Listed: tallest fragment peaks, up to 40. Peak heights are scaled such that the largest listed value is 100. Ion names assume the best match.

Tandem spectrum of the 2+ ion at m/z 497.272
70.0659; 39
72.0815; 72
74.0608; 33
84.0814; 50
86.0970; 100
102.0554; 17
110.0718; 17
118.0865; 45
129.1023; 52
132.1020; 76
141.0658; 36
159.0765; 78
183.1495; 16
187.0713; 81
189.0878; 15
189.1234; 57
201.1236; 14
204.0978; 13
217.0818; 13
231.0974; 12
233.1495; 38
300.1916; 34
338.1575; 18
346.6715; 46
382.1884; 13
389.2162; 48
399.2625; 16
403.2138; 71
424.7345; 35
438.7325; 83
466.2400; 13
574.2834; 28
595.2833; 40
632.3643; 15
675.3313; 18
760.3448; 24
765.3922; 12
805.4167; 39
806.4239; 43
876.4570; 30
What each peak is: 118.0865: y1 +V; 189.1234: y2 +A; 399.2625: y4 +PL; 466.2400: b4; 595.2833: b5 +E; 346.6715: b6^2 +P; 805.4167: b7 +L; 403.2138: b7^2; 876.4570: b8 +A; 438.7325: b8^2; 338.1575: b6-NH3^2; 70.0659: P immonium; 72.0815: V immonium; 84.0814: K-NH3 immonium; 86.0970: L/I immonium; 102.0554: E immonium; 110.0718: H immonium
Peptide matches:
* KEAHEPLAV (confidence 0.99)
Molecular formula: C44H72N12O14; Calculated mass: 992.5291 Da; Explained intensity: 50%; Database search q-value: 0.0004; From protein: Nucleolar protein 58 (NOP58, Q9Y2X3); Location: 81-89; Protein's organism: Homo sapiens; Measured neutral mass: 992.529 Da; Order not fixed by the main ion series: K1-H4

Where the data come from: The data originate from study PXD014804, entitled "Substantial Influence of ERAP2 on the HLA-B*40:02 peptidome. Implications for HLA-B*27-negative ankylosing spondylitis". Derived from Homo sapiens. Experimental condition: strain: HMy2.C1R transfected with HLA-B*40:02; material: B lymphoblastoid cells; extract: HLA class I-bound peptides (W6/32 immunoaffinity, acid elution). Measurement was carried out with no protease digestion. Acquisition details: instrument Q Exactive, fragmentation HCD.